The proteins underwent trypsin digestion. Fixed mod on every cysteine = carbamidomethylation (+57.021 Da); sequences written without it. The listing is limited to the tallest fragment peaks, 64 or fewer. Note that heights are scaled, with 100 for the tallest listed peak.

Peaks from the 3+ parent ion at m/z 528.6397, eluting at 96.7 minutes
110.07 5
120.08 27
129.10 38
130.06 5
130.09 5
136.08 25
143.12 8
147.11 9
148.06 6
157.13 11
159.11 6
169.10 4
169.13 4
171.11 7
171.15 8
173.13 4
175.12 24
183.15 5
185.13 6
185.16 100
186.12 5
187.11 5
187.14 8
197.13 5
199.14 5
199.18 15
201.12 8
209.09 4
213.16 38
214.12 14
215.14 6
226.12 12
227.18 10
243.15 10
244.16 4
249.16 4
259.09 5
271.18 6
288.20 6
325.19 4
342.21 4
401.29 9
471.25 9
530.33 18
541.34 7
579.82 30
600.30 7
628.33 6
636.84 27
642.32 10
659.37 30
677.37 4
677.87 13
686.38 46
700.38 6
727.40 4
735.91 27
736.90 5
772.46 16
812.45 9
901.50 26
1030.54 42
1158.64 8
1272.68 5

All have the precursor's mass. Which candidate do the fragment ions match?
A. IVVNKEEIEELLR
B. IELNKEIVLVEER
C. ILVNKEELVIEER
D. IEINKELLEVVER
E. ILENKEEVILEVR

Answer: A

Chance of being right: 99%
Fragment assignments:
185.16 a2
686.38 y11++
1030.54 y8
213.16 b2
579.82 y9++
659.37 y5
636.84 y10++
735.91 y12++
901.50 y7
175.12 y1
530.33 y4
772.46 y6
199.18 int LL-CO
214.12 int VN
677.87 y11-NH3++
227.18 int LL
243.15 int NK
401.29 y3
812.45 b7
471.25 int VNKE
1158.64 y9
171.15 int VV-CO
288.20 y2
628.33 y10-NH3++
271.18 y2-NH3
259.09 int EE
199.14 int VV
186.12 int VN-CO
1272.68 y10
342.21 b6++
677.37 y11-H2O++
727.40 y12-NH3++